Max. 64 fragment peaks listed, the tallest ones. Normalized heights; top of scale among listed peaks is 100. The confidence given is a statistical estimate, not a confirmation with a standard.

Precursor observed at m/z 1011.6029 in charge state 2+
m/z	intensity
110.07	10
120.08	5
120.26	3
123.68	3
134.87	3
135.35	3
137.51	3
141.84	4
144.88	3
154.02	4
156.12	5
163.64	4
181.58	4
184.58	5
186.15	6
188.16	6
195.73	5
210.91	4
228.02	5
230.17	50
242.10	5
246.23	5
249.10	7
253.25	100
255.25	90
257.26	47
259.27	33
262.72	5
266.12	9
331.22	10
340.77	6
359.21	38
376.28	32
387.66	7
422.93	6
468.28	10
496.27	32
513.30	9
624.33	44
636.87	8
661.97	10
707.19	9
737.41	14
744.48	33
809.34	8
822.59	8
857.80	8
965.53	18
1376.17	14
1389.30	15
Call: (tmt)-EHQIIDTLVGPTLK(tmt)
Probability correct: 0.99
Modifications: a TMT 6/10/11-plex tag on the N-terminus and a TMT 6/10/11-plex tag on K14 | Mass error: -0.7 ppm | Intensity explained: 37% | Cleavages seen: 7 of 13 | Measured neutral mass: 2021.191 Da
Peaks accounted for:
  230.17 whole tag
  624.33 b3+
  359.21 b1+
  744.48 y5+
  496.27 b2+
  376.28 y1+
  965.53 b6+
  737.41 b4+
  468.28 a2+
  110.07 imm. H
  331.22 a1+

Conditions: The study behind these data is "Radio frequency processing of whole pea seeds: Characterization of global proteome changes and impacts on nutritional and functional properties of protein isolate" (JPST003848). The sample under study is from Lathyrus oleraceus subsp. oleraceus. Sample conditions: material: seed protein isolate. Proteins were digested with trypsin. The measurements were made on Q Exactive.